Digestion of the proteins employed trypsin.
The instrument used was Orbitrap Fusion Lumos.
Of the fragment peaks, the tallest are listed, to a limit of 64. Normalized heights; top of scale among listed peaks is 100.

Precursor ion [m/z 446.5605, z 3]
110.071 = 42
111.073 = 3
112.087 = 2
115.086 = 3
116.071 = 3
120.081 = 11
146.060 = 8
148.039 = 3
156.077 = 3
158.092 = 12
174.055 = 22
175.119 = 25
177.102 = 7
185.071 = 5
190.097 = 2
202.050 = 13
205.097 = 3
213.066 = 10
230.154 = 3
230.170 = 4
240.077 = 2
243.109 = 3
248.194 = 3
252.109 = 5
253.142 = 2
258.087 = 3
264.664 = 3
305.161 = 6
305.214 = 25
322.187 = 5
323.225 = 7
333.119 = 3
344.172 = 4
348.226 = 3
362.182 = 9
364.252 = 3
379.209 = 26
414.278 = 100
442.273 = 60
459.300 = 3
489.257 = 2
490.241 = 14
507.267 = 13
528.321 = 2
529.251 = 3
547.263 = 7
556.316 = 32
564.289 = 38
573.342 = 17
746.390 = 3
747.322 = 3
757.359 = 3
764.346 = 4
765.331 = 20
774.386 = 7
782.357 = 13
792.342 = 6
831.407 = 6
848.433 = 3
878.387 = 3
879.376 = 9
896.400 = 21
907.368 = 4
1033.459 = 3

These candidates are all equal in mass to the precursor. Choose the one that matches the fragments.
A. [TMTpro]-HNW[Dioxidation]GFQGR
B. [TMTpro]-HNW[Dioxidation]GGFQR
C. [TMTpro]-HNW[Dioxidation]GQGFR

Answer C: [TMTpro]-HNW[Dioxidation]GQGFR. Matched b and y ion counts: 9 for A, 9 for B and 11 for C.

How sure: 90%
Ions assigned:
ion	m/z
Imm-H	110.071
Imm-H M+1	111.073
Imm-R-17	112.087
Imm-F	120.081
y1-17	158.092
y1	175.119
internal-GF-28	177.102
internal-GF	205.097
internal-GQG	243.109
y2-17	305.161
whole tag	305.214
y2	322.187
internal-NW[Dioxidation]	333.119
y3-17	362.182
y3	379.209
a1	414.278
b1	442.273
y4-18	489.257
y4-17	490.241
y4	507.267
a2	528.321
y5-17	547.263
b2	556.316
y5	564.289
a3	746.390
b3-17	757.359
y6-17	765.331
b3	774.386
y6	782.357
b4	831.407
y7-17	879.376
y7	896.400